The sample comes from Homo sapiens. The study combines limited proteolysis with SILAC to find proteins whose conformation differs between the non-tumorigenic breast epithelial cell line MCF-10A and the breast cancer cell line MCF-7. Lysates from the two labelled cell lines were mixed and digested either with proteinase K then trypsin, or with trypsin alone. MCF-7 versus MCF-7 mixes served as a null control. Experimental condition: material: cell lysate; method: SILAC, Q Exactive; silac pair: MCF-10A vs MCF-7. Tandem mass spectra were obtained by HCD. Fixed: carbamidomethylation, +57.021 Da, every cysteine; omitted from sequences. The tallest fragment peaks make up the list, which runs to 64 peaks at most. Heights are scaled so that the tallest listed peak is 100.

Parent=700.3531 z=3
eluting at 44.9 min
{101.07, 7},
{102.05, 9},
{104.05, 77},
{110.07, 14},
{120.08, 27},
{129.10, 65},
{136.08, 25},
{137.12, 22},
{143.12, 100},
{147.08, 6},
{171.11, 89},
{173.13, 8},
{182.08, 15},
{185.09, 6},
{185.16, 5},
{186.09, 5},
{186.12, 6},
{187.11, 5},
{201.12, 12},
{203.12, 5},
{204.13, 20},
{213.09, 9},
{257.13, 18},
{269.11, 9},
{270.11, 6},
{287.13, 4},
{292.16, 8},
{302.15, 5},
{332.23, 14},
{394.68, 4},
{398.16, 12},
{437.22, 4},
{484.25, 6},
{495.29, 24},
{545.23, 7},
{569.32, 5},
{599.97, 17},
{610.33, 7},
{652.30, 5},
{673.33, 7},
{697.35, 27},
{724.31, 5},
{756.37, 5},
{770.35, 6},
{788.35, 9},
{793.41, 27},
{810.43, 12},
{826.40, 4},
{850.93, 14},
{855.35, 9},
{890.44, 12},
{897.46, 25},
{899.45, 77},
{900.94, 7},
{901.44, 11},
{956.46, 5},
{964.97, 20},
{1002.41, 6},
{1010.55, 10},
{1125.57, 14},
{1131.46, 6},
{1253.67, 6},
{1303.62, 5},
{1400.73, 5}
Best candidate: AVMPDGQFKDISLSDYKGK
Assignment confidence: firm
PTMs: none; Chemical formula: C93H147N23O30S; Mass error: -1.4 ppm; Intensity explained: 79%; Order not fixed by the main ion series: A1-V2, G6-Q7, S14-D15, G18-K19
Ions assigned: immonium Q at 101.07; immonium M at 104.05; immonium F at 120.08; y1-H2O at 129.10; immonium Y at 136.08; a2 at 143.12; b2 at 171.11; internal IS-CO at 173.13; internal PD-CO at 185.09; internal GQ at 186.09; y2-H2O at 186.12; y2-NH3 at 187.11; internal IS at 201.12; y2 at 204.13; internal PD at 213.09; internal PDG at 270.11; internal YK at 292.16; b3 at 302.15; y3 at 332.23; internal PDGQ at 398.16; y4 at 495.29; internal PDGQF at 545.23; y16+++ at 599.97; internal PDGQFK at 673.33; y6 at 697.35; y14++ at 793.41; y7 at 810.43; y15++ at 850.93; y16-H2O++ at 890.44; y8 at 897.46; y16++ at 899.45; b9-H2O at 956.46; y17++ at 964.97; y9 at 1010.55; y10 at 1125.57; y11 at 1253.67; y12 at 1400.73